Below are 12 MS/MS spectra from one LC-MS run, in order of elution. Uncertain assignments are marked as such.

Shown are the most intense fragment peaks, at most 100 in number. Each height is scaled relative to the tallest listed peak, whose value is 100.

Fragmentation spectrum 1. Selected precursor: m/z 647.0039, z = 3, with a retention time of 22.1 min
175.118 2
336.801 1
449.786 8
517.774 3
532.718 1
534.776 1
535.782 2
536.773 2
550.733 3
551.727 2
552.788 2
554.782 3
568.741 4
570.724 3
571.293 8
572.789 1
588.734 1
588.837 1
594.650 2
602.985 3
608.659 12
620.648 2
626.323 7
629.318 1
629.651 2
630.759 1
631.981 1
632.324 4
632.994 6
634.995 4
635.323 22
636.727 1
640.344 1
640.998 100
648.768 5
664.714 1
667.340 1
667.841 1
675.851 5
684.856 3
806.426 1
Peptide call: DGRRTLRVQGNDHSATR, 60%
Interpreted peaks:
175.118	y1
571.293	y5
608.659	y16(3+)
684.856	b12(2+)
675.851	b12-H2O(2+)
640.998	p-H2O(3+)

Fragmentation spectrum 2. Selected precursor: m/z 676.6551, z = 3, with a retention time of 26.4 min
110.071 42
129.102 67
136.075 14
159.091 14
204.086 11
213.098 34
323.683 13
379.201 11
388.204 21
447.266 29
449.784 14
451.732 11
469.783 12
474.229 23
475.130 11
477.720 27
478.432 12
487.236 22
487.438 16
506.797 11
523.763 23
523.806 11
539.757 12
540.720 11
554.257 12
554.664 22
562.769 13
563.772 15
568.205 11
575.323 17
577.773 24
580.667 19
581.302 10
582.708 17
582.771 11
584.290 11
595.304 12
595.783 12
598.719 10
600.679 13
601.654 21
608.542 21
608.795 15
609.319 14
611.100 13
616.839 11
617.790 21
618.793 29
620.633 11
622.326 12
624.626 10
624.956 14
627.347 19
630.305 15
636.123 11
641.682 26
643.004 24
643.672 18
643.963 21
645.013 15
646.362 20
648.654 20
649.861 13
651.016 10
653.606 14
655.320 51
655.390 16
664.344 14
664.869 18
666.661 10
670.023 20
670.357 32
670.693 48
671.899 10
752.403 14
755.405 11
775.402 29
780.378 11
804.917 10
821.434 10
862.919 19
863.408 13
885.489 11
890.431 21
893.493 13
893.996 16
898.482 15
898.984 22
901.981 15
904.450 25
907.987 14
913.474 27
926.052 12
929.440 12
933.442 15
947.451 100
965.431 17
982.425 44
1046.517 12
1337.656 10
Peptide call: VGM[Oxidation]GQKDSYVGDEAQSKRG, 90%
Interpreted peaks:
447.266	y4
575.323	y5
646.362	y6
323.683	y6(2+)
775.402	y7
388.204	y7(2+)
890.431	y8
947.451	y9
474.229	y9(2+)
1046.517	y10
523.763	y10(2+)
982.425	b9
379.201	y7-H2O(2+)
929.440	y9-H2O
129.102	a2
655.320	p-CH4SO(3+)
136.075	imm(Y)

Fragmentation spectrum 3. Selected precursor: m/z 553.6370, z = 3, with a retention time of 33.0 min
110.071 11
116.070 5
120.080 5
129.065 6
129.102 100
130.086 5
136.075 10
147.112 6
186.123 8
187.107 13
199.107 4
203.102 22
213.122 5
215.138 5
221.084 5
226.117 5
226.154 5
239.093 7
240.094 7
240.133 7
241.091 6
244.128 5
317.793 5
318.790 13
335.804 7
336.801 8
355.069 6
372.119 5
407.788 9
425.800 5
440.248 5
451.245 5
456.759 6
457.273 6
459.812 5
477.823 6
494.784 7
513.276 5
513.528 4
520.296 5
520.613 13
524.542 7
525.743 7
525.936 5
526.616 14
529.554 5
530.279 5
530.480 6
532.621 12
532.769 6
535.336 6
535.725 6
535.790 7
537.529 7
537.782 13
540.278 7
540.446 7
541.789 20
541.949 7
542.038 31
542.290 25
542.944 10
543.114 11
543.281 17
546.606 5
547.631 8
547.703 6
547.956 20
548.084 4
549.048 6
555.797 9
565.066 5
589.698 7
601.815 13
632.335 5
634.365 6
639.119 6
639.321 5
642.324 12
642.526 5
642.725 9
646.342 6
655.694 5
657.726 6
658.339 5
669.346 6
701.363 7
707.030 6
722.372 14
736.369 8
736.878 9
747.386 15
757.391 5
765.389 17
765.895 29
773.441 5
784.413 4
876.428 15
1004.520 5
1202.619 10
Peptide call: KNTLPTKETIEQEK, 99%
Interpreted peaks:
147.112	y1
646.342	y5
747.386	y6
876.428	y7
1004.520	y8
1202.619	y10
601.815	y10(2+)
765.895	y13(2+)
457.273	b4
456.759	b8(2+)
129.102	y1-H2O
130.086	y1-NH3
757.391	y13-NH3(2+)
226.117	b2-NH3
440.248	b4-NH3
547.631	p-H2O(3+)
547.956	p-NH3(3+)

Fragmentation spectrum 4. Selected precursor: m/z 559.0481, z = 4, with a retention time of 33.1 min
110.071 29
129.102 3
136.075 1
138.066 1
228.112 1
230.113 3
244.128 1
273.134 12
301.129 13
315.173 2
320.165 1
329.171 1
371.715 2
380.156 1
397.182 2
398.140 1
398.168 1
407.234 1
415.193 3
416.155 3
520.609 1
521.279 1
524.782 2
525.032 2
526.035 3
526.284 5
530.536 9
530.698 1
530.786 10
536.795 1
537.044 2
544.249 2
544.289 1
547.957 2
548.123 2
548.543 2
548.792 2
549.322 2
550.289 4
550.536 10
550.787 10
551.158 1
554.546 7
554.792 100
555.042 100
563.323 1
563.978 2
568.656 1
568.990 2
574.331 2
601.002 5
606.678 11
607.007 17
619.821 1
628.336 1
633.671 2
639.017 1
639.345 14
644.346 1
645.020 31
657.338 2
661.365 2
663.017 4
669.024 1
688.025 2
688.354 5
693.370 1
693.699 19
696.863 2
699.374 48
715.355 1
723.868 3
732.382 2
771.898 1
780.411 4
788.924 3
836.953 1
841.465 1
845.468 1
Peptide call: HYDKILAHSRIRGRDQGPN, 99%
Interpreted peaks:
230.113	y2
415.193	y4
628.336	y11(2+)
696.863	y12(2+)
732.382	y13(2+)
788.924	y14(2+)
526.284	y14(3+)
845.468	y15(2+)
563.978	y15(3+)
606.678	y16(3+)
645.020	y17(3+)
699.374	y18(3+)
524.782	y18(4+)
301.129	b2
416.155	b3
544.249	b4
657.338	b5
329.171	b5(2+)
568.656	b14(3+)
397.182	y4-H2O
398.168	y4-NH3
619.821	y11-NH3(2+)
688.354	y12-NH3(2+)
723.868	y13-NH3(2+)
780.411	y14-NH3(2+)
836.953	y15-NH3(2+)
320.165	b5-H2O(2+)
273.134	a2
554.546	p-H2O(4+)
554.792	p-NH3(4+)
244.128	internal DK
110.071	imm(H)
136.075	imm(Y)
525.032	y18(4+)+i
555.042	p-NH3(4+)+i
568.990	b14(3+)+i
607.007	y16(3+)+i

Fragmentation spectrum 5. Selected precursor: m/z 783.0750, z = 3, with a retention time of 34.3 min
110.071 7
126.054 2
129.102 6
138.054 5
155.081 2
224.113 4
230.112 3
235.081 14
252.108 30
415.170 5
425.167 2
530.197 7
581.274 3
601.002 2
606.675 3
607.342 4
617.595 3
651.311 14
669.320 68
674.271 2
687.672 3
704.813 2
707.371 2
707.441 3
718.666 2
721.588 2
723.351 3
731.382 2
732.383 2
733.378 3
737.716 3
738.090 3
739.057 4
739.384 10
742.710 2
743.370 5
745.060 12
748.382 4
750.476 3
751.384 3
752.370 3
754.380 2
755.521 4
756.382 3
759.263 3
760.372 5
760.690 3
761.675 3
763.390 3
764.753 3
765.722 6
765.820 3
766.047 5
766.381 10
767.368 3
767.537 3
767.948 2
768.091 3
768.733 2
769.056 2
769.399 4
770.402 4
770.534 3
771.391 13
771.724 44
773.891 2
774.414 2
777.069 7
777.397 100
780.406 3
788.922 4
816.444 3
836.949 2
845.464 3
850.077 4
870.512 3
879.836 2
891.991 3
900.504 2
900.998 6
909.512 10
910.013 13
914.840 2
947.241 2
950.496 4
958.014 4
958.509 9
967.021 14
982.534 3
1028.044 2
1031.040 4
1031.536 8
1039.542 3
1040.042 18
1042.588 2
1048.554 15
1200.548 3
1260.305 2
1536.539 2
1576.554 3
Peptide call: NHYDKILAHSRIRGRDQGPN, 99%
Interpreted peaks:
230.112	y2
732.383	y13(2+)
788.922	y14(2+)
845.464	y15(2+)
1048.554	y18(2+)
745.060	y19(3+)
252.108	b2
415.170	b3
530.197	b4
909.512	b15(2+)
967.021	b16(2+)
1031.040	b17(2+)
780.406	y14-NH3(2+)
836.949	y15-NH3(2+)
1039.542	y18-H2O(2+)
1040.042	y18-NH3(2+)
235.081	b2-NH3
900.504	b15-H2O(2+)
900.998	b15-NH3(2+)
958.014	b16-H2O(2+)
958.509	b16-NH3(2+)
224.113	a2
777.069	p-H2O(3+)
777.397	p-NH3(3+)
155.081	internal GP
110.071	imm(H)
910.013	b15(2+)+i
1031.536	b17(2+)+i

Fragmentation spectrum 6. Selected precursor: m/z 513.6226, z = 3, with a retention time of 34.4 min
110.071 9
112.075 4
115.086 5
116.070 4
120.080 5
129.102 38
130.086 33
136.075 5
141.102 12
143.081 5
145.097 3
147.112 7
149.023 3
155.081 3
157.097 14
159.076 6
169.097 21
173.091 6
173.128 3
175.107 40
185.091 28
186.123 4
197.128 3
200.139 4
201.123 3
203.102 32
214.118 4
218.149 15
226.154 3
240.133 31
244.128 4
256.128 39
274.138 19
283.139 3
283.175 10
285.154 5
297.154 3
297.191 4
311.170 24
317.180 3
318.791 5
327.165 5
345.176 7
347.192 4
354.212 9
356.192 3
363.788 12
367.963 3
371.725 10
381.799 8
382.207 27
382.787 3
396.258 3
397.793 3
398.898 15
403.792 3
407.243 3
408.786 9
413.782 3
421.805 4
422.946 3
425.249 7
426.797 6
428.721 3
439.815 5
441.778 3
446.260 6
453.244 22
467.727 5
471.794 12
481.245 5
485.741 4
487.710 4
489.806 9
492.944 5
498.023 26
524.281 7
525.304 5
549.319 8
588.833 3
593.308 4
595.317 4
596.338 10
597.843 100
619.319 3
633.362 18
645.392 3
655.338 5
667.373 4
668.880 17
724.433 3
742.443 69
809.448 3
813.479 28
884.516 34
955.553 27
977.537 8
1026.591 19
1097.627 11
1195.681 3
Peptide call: TTAAPAAAAAPAKVEAK, 99%
Interpreted peaks:
147.112	y1
218.149	y2
347.192	y3
446.260	y4
645.392	y6
742.443	y7
371.725	y7(2+)
813.479	y8
407.243	y8(2+)
884.516	y9
955.553	y10
1026.591	y11
1097.627	y12
549.319	y12(2+)
597.843	y13(2+)
633.362	y14(2+)
668.880	y15(2+)
203.102	b2
274.138	b3
345.176	b4
655.338	b8
129.102	y1-H2O
130.086	y1-NH3
200.139	y2-H2O
201.123	y2-NH3
724.433	y7-H2O
588.833	y13-H2O(2+)
185.091	b2-H2O
256.128	b3-H2O
327.165	b4-H2O
175.107	a2
317.180	a4
115.086	internal AA-CO
141.102	internal AP-CO
143.081	internal AA
145.097	internal TA-CO
155.081	internal TA-H2O
169.097	internal AP
173.091	internal TA
214.118	internal AAA
240.133	internal AAP
244.128	internal TAA
285.154	internal AAAA
297.191	internal PAK
311.170	internal AAPA
382.207	internal PAAAA
396.258	internal PAKV
453.244	internal PAAAAA
525.304	internal PAKVE
596.338	internal PAKVEA

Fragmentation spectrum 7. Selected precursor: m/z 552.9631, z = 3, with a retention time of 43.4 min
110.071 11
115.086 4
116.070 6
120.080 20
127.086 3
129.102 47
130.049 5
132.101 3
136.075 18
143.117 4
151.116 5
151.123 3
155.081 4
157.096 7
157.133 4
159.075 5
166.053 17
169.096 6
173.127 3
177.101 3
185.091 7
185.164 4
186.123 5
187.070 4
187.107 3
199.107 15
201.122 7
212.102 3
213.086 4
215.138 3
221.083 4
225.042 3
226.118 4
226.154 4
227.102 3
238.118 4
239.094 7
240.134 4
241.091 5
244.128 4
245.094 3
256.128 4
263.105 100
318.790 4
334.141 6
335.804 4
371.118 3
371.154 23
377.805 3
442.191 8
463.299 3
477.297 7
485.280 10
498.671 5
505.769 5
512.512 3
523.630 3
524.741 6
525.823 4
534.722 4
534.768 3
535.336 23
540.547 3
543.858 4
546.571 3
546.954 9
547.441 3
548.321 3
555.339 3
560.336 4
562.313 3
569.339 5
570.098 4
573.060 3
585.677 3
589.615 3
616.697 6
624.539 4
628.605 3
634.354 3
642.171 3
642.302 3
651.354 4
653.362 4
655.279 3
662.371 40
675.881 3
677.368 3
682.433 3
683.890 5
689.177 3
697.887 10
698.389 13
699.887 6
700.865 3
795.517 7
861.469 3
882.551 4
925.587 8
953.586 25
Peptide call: GGAKRVIISAPSADAPM[Oxidation], 99%
Interpreted peaks:
166.053	y1
263.105	y2
334.141	y3
682.433	b7
795.517	b8
882.551	b9
953.586	b10
477.297	b10(2+)
525.823	b11(2+)
569.339	b12(2+)
662.371	b14(2+)
697.887	b15(2+)
199.107	y2-CH4SO
245.094	y2-H2O
560.336	b12-H2O(2+)
653.362	b14-H2O(2+)
925.587	a10
546.954	p-H2O(3+)
238.118	internal SAP-H2O
256.128	internal SAP
371.154	internal PSAD
442.191	internal PSADA
698.389	b15(2+)+i

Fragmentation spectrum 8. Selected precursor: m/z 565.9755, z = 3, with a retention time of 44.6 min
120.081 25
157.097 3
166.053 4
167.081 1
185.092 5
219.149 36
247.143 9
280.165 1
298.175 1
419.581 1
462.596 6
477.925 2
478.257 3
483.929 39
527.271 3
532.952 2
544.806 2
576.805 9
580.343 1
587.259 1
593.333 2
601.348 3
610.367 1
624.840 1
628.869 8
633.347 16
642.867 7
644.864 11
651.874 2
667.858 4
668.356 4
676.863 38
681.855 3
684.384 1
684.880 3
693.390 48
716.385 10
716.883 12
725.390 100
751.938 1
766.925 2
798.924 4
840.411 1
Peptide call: VFPSIVGRPRHQGVM[Oxidation], 99%
Interpreted peaks:
166.053	y1
587.259	y5
840.411	y7
527.271	y9(2+)
576.805	y10(2+)
633.347	y11(2+)
676.863	y12(2+)
725.390	y13(2+)
483.929	y13(3+)
798.924	y14(2+)
532.952	y14(3+)
247.143	b2
544.806	y10-CH4SO(2+)
601.348	y11-CH4SO(2+)
624.840	y11-NH3(2+)
644.864	y12-CH4SO(2+)
667.858	y12-H2O(2+)
668.356	y12-NH3(2+)
693.390	y13-CH4SO(2+)
716.385	y13-H2O(2+)
716.883	y13-NH3(2+)
766.925	y14-CH4SO(2+)
219.149	a2
157.097	internal VG
167.081	internal PS-H2O
185.092	internal PS
280.165	internal PSI-H2O
298.175	internal PSI
610.367	internal PSIVGR
120.081	imm(F)

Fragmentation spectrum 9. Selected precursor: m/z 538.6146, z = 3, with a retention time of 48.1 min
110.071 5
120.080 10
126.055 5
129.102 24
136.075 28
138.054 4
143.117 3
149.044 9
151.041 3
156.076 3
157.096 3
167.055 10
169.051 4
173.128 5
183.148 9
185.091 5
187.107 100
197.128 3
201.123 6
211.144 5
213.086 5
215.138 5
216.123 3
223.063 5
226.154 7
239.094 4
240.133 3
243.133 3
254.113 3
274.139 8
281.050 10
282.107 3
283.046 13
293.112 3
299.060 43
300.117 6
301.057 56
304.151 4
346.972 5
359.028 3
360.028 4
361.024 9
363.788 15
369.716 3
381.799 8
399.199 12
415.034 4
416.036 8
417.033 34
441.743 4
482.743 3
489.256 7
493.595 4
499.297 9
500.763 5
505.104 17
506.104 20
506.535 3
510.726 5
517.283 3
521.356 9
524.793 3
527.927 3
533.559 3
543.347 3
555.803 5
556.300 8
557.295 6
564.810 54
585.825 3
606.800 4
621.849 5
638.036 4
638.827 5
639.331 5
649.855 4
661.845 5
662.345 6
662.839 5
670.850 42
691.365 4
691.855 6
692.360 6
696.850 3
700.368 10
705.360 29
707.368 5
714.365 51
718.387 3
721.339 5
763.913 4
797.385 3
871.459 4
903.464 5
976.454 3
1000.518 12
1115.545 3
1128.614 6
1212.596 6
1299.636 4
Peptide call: KPGQFIRSVDPDSPA, 90%
Interpreted peaks:
187.107	y2
274.139	y3
226.154	b2
1128.614	b10
564.810	b10(2+)
670.850	b12(2+)
714.365	b13(2+)
555.803	b10-H2O(2+)
556.300	b10-NH3(2+)
661.845	b12-H2O(2+)
705.360	b13-H2O(2+)
282.107	internal PDS-H2O
300.117	internal PDS
120.080	imm(F)
662.345	b12-H2O(2+)+i

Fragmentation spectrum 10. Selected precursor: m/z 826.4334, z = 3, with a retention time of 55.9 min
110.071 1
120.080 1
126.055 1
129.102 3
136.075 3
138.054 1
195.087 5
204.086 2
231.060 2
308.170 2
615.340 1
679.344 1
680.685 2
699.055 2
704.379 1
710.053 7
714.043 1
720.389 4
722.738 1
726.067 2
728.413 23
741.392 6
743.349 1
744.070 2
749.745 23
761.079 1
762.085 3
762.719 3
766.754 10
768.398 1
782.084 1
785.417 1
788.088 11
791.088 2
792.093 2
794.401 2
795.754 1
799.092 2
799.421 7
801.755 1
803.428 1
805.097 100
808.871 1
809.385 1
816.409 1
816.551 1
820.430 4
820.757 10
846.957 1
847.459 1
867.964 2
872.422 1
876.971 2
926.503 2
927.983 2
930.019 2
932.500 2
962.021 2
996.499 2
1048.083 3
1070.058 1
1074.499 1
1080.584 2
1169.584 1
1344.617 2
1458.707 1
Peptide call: DDAPRAVFPSIVGRPRHQGVM[Oxidation]VG, 90%
Interpreted peaks:
743.349	y7
996.499	y9
803.428	y15(2+)
876.971	y16(2+)
926.503	y17(2+)
962.021	y18(2+)
726.067	y20(3+)
749.745	y21(3+)
788.088	y22(3+)
231.060	b2
872.422	b8
1169.584	b11
741.392	b14(2+)
867.964	b16(2+)
679.344	y7-CH4SO
932.500	y9-CH4SO
930.019	y18-CH4SO(2+)
927.983	b17-NH3(2+)
1070.058	b20-NH3(2+)
805.097	p-CH4SO(3+)
820.430	p-H2O(3+)
820.757	p-NH3(3+)
110.071	imm(H)
120.080	imm(F)

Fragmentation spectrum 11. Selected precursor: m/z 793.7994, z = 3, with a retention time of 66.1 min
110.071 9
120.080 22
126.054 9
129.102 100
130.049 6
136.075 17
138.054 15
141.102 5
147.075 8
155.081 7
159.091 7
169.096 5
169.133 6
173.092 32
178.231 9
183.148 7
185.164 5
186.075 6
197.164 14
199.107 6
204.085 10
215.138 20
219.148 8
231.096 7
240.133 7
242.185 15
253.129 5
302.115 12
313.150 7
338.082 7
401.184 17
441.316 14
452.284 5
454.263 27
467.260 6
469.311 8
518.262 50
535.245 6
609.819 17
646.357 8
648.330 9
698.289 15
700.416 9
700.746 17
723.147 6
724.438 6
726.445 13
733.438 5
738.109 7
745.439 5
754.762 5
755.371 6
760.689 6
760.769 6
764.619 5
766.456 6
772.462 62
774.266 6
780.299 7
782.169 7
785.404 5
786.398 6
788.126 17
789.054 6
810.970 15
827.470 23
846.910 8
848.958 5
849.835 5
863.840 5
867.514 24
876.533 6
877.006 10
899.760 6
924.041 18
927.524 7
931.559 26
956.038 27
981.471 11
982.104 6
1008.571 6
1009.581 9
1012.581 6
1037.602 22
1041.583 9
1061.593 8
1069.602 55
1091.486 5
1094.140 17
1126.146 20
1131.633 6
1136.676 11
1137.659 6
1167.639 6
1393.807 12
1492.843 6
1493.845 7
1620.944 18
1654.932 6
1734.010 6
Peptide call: KIGGIGTVPVGRVETGVLKPGM[Oxidation]VV, 90%
Interpreted peaks:
518.262	y5
646.357	y6
827.470	y16(2+)
877.006	y17(2+)
927.524	y18(2+)
956.038	y19(2+)
1012.581	y20(2+)
1069.602	y22(2+)
1126.146	y23(2+)
242.185	b2
469.311	b5
726.445	b8
1620.944	b17
810.970	b17(2+)
1734.010	b18
867.514	b18(2+)
931.559	b19(2+)
1131.633	b23(2+)
454.263	y5-CH4SO
1393.807	y14-CH4SO
924.041	y19-CH4SO(2+)
1037.602	y22-CH4SO(2+)
1094.140	y23-CH4SO(2+)
141.102	b3-H2O(2+)
452.284	b5-NH3
441.316	a5
772.462	p-CH4SO(3+)
788.126	p-NH3(3+)
302.115	internal PGM[Oxidation]
401.184	internal PGM[Oxidation]V

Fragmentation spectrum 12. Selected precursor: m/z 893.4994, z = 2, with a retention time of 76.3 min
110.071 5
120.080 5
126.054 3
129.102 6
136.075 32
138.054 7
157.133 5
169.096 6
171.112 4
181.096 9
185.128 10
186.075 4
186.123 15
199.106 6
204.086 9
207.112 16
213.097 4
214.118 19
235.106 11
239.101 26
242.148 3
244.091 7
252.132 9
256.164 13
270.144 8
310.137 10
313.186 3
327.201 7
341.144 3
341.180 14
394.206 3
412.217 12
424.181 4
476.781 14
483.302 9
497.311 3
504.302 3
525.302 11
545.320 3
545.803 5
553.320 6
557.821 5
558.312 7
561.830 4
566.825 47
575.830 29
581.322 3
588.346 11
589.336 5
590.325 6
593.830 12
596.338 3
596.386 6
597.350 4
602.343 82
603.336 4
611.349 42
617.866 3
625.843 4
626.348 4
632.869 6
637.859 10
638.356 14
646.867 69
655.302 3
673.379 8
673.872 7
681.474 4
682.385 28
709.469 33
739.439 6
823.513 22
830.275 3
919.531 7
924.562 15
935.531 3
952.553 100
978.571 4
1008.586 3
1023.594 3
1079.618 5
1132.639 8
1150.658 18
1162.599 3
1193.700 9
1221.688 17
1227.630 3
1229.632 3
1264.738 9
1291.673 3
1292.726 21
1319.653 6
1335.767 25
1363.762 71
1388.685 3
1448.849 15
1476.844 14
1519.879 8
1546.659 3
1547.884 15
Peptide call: NVLRIINEPTAAAIAYG, 99%
Interpreted peaks:
239.101	y2
310.137	y3
214.118	b2
327.201	b3
483.302	b4
596.386	b5
709.469	b6
823.513	b7
952.553	b8
476.781	b8(2+)
525.302	b9(2+)
1150.658	b10
575.830	b10(2+)
1221.688	b11
611.349	b11(2+)
1292.726	b12
646.867	b12(2+)
1363.762	b13
682.385	b13(2+)
1476.844	b14
1547.884	b15
935.531	b8-NH3
1132.639	b10-H2O
566.825	b10-H2O(2+)
602.343	b11-H2O(2+)
637.859	b12-H2O(2+)
638.356	b12-NH3(2+)
673.379	b13-H2O(2+)
673.872	b13-NH3(2+)
186.123	a2
681.474	a6
924.562	a8
1193.700	a11
1264.738	a12
1335.767	a13
1448.849	a14
1519.879	a15
157.133	internal AI-CO
171.112	internal PT-CO
181.096	internal PT-H2O
185.128	internal AI
199.106	internal PT
207.112	internal AY-CO
235.106	internal AY
244.091	internal NE
252.132	internal PTA-H2O
256.164	internal AAI
270.144	internal PTA
341.144	internal NEP
341.180	internal PTAA
412.217	internal PTAAA
136.075	imm(Y)

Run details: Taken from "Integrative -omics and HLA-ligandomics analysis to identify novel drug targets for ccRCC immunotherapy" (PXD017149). Sample organism: Homo sapiens. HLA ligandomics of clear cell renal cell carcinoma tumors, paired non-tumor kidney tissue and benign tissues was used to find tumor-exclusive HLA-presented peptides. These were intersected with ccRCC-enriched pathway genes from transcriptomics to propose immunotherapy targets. Conditions of this sample: material: tumor tissue; clinical group: clear cell renal cell carcinoma; extract: HLA class II peptides (Tü39 and L243 immunoprecipitation). The peptides were measured without protease digestion. Mass spectrometer LTQ Orbitrap, fragmentation HCD.